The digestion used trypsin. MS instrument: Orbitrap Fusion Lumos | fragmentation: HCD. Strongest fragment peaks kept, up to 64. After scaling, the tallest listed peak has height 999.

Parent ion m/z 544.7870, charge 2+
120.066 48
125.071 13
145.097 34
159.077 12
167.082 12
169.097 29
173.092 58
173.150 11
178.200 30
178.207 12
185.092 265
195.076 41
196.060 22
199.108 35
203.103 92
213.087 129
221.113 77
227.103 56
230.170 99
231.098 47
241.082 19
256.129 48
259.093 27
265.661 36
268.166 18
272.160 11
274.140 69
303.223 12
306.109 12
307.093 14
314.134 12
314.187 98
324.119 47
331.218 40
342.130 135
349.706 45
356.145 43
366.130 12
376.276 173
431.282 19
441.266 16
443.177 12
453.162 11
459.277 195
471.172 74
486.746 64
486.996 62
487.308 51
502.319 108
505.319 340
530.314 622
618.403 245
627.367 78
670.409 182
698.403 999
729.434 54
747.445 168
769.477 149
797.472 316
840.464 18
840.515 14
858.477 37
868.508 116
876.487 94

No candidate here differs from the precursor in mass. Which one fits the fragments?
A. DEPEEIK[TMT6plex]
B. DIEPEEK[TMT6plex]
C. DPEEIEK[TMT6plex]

Candidate C, DPEEIEK[TMT6plex].

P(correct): 95%
What each peak is: 185.092 (a2), 195.076 (b2-18), 213.087 (b2), 230.170 (intact tag), 314.134 (a3), 324.119 (b3-18), 342.130 (b3), 356.145 (internal PEE), 376.276 (y1), 443.177 (a4), 453.162 (b4-18), 471.172 (b4), 487.308 (y2-18), 505.319 (y2), 618.403 (y3), 729.434 (y4-18), 747.445 (y4), 858.477 (y5-18), 876.487 (y5)